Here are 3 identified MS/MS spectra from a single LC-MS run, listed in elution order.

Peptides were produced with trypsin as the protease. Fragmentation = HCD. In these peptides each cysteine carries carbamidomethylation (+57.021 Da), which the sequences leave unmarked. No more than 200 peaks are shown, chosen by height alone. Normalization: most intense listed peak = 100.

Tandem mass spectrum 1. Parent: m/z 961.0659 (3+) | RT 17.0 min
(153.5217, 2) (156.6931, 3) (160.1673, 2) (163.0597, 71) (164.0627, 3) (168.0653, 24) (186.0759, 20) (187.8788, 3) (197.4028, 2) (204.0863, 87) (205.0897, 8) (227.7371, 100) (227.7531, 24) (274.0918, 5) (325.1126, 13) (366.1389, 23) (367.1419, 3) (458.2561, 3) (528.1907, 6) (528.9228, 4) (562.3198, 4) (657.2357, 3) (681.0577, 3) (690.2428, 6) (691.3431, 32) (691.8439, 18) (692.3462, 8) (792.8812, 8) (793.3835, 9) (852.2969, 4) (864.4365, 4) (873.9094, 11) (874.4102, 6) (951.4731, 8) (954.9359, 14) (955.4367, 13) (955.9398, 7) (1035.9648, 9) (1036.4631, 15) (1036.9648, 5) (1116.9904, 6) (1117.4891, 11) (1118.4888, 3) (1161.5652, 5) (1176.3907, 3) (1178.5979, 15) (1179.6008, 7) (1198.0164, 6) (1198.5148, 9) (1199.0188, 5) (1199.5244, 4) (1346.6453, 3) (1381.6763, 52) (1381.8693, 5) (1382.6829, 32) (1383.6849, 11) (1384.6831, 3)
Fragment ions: 562.3198 = y5+ | 864.4365 = y8+ | 951.4731 = y9+ | 168.0653 = oxonium HexNAc-2H2O | 186.0759 = oxonium HexNAc-H2O | 204.0863 = oxonium HexNAc | 366.1389 = oxonium HexHexNAc | 528.1907 = oxonium Hex2HexNAc | 528.9228 = Y2+++ | 691.3431 = Y1++ | 792.8812 = Y2++ | 873.9094 = Y3++ | 954.9359 = Y4++ | 1035.9648 = Y5++ | 1178.5979 = Y0+ | 1381.6763 = Y1+ | 205.0897 = oxonium HexNAc M+1 | 367.1419 = oxonium HexHexNAc M+1 | 691.8439 = Y1++ M+1 | 692.3462 = Y1++ M+2 | 793.3835 = Y2++ M+1 | 874.4102 = Y3++ M+1 | 955.4367 = Y4++ M+1 | 955.9398 = Y4++ M+2 | 1036.4631 = Y5++ M+1 | 1036.9648 = Y5++ M+2 | 1179.6008 = Y0+ M+1 | 1382.6829 = Y1+ M+1 | 1383.6849 = Y1+ M+2 | 1384.6831 = Y1+ M+3
Plausible peptides:
1. LN[Glycan:HexNAc2Hex8]SSSQTNSLK, probability 90%
Elemental formula: C111H189N17O70; Matched intensity: 60%; Bonds covered: 3 of 10; Order taken from the database: L1-N2, S4-Q6, T7-K11

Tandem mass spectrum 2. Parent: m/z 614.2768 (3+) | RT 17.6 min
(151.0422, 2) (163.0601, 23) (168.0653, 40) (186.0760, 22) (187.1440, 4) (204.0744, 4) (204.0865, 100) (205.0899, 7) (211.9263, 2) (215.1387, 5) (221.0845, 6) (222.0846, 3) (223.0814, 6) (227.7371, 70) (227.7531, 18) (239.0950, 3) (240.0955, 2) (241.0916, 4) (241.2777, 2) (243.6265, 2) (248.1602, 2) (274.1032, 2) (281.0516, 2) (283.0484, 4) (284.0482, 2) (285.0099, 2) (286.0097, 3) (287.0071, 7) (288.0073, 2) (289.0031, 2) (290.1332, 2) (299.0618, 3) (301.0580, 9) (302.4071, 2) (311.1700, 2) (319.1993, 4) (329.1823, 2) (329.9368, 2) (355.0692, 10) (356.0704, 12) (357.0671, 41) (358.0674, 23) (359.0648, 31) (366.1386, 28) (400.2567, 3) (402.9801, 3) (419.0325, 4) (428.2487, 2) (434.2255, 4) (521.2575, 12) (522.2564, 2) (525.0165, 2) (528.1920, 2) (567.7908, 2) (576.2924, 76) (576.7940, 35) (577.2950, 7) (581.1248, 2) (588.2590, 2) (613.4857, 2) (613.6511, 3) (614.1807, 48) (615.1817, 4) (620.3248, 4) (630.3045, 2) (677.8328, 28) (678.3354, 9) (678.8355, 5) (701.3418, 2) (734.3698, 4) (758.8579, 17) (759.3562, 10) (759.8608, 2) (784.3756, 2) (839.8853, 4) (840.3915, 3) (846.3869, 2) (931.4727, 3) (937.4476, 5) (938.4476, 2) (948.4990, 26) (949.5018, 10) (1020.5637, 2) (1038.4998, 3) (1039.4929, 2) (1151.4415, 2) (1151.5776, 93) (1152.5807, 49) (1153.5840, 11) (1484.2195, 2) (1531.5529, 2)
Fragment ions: 248.1602 = y2+ | 319.1993 = y3+ | 434.2255 = y4+ | 521.2575 = y5+ | 620.3248 = y6+ | 734.3698 = y7+ | 215.1387 = b2+ | 329.1823 = b3+ | 428.2487 = b4+ | 630.3045 = b6+ | 701.3418 = b7+ | 311.1700 = b3-H2O+ | 784.3756 = b8-H2O+ | 187.1440 = a2+ | 400.2567 = a4+ | 168.0653 = oxonium HexNAc-2H2O | 186.0760 = oxonium HexNAc-H2O | 204.0865 = oxonium HexNAc | 366.1386 = oxonium HexHexNAc | 528.1920 = oxonium Hex2HexNAc | 576.2924 = Y1++ | 677.8328 = Y2++ | 758.8579 = Y3++ | 839.8853 = Y4++ | 948.4990 = Y0+ | 1151.5776 = Y1+ | 274.1032 = internal-SDA | 205.0899 = oxonium HexNAc M+1 | 522.2564 = y5+ M+1 | 576.7940 = Y1++ M+1 | 577.2950 = Y1++ M+2 | 678.3354 = Y2++ M+1 | 678.8355 = Y2++ M+2 | 759.3562 = Y3++ M+1 | 759.8608 = Y3++ M+2 | 840.3915 = Y4++ M+1 | 949.5018 = Y0+ M+1 | 1152.5807 = Y1+ M+1 | 1153.5840 = Y1+ M+2
Plausible peptides:
1. ITN[Glycan:HexNAc2Hex3]VSDATK, probability 90%
Elemental formula: C73H125N13O41; Matched intensity: 62%; Bonds covered: 6 of 8; Order taken from the database: I1-T2, T8-K9

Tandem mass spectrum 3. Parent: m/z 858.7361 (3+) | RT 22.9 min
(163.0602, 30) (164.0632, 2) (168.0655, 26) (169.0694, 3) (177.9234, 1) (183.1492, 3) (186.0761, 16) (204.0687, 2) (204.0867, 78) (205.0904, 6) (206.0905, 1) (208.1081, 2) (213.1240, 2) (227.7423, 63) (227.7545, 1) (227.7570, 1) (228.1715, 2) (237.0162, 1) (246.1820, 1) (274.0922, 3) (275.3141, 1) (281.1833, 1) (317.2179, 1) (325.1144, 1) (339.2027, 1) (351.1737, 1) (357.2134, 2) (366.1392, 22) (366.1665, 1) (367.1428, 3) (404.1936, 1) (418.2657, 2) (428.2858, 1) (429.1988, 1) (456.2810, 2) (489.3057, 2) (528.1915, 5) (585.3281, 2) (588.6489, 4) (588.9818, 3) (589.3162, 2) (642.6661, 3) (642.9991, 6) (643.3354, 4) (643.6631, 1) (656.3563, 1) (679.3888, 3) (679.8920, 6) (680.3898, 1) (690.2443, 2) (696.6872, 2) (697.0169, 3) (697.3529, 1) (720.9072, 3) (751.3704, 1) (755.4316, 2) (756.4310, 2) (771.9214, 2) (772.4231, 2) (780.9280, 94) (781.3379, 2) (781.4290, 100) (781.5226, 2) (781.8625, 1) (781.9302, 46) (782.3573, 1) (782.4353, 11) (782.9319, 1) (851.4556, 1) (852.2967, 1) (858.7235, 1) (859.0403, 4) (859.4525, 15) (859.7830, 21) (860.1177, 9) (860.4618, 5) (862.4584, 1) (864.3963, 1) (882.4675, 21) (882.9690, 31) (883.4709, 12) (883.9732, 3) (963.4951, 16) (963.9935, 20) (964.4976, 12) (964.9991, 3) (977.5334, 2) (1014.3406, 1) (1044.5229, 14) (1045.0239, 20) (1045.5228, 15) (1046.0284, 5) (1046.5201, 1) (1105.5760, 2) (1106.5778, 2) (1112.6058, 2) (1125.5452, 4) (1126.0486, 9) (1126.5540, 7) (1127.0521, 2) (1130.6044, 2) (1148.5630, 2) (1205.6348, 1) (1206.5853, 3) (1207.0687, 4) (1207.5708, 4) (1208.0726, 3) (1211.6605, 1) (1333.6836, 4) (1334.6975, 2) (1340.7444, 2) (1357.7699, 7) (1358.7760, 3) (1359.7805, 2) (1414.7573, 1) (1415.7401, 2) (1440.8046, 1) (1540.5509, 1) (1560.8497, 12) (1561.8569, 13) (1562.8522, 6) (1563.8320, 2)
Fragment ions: 246.1820 = y2+ | 317.2179 = y3+ | 418.2657 = y4+ | 489.3057 = y5+ | 1130.6044 = y11+ | 228.1715 = b2+ | 357.2134 = b3+ | 456.2810 = b4+ | 585.3281 = b5+ | 656.3563 = b6+ | 755.4316 = b7+ | 1112.6058 = b11+ | 1211.6605 = b12+ | 339.2027 = b3-H2O+ | 851.4556 = b8-H2O+ | 428.2858 = a4+ | 168.0655 = oxonium HexNAc-2H2O | 186.0761 = oxonium HexNAc-H2O | 204.0867 = oxonium HexNAc | 366.1392 = oxonium HexHexNAc | 528.1915 = oxonium Hex2HexNAc | 588.6489 = Y2+++ | 642.6661 = Y3+++ | 679.3888 = Y0++ | 696.6872 = Y4+++ | 780.9280 = Y1++ | 882.4675 = Y2++ | 963.4951 = Y3++ | 1044.5229 = Y4++ | 1125.5452 = Y5++ | 1357.7699 = Y0+ | 1560.8497 = Y1+ | 429.1988 = internal-EVEA | 169.0694 = oxonium HexNAc-2H2O M+1 | 205.0904 = oxonium HexNAc M+1 | 367.1428 = oxonium HexHexNAc M+1 | 588.9818 = Y2+++ M+1 | 589.3162 = Y2+++ M+2 | 642.9991 = Y3+++ M+1 | 643.3354 = Y3+++ M+2 | 697.0169 = Y4+++ M+1 | 697.3529 = Y4+++ M+2 | 756.4310 = b7+ M+1 | 781.4290 = Y1++ M+1 | 781.9302 = Y1++ M+2 | 782.4353 = Y1++ M+3 | 882.9690 = Y2++ M+1 | 883.4709 = Y2++ M+2 | 883.9732 = Y2++ M+3 | 963.9935 = Y3++ M+1 | 964.4976 = Y3++ M+2 | 964.9991 = Y3++ M+3 | 1045.0239 = Y4++ M+1 | 1045.5228 = Y4++ M+2 | 1046.0284 = Y4++ M+3 | 1126.0486 = Y5++ M+1 | 1126.5540 = Y5++ M+2 | 1127.0521 = Y5++ M+3 | 1358.7760 = Y0+ M+1 | 1359.7805 = Y0+ M+2 | 1561.8569 = Y1+ M+1 | 1562.8522 = Y1+ M+2
Plausible peptides:
1. KVEVEAVN[Glycan:HexNAc2Hex5]ATAVK, probability 90%
Elemental formula: C105H180N18O55; Matched intensity: 74%; Bonds covered: 11 of 12; Order taken from the database: K1-V2